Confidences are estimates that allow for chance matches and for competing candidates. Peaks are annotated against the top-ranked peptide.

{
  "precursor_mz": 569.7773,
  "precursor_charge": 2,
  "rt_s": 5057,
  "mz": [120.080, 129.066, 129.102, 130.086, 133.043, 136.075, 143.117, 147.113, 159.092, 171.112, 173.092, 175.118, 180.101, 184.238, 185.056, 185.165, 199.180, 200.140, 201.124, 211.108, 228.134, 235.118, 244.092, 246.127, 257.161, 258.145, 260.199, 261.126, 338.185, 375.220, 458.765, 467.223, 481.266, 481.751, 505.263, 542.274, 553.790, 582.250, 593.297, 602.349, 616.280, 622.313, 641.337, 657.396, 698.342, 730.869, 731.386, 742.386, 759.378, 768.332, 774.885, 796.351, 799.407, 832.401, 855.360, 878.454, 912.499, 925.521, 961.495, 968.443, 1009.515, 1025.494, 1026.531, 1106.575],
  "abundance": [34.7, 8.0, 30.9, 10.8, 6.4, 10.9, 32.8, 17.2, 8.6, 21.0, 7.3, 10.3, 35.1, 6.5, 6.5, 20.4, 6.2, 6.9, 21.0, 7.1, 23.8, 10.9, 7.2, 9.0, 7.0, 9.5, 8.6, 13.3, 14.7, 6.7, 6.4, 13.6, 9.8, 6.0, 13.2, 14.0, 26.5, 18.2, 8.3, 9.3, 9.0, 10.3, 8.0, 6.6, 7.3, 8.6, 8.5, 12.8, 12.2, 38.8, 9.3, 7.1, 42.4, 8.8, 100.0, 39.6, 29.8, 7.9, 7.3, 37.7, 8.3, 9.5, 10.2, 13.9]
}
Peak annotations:
136.075  immonium Y
143.117  a2
159.092  immonium W
171.112  b2
175.118  y1
467.223  y3
582.250  y4
768.332  y5
855.360  y6
968.443  y7
Match: GLISWDEYR, 99%
PTMs: none
Molecular formula: C52H75N13O16
Monoisotopic mass: 1137.5455 Da
Intensity explained: 29%
Bonds covered: 6 of 8
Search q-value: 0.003
Precursor neutral mass: 1137.540 Da
Termini: one end was not made by the enzyme
Order taken from the database: G1-L2, E7-Y8

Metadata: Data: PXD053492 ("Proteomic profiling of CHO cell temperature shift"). The sample material stems from Cricetulus griseus. Experimental condition: strain: CHO-K1 (monoclonal antibody producing); material: cells; medium: SFM-II; treatment: temperature shift to 31 °C. The peptides come from proteins digested with trypsin. Setup: Orbitrap Eclipse, HCD.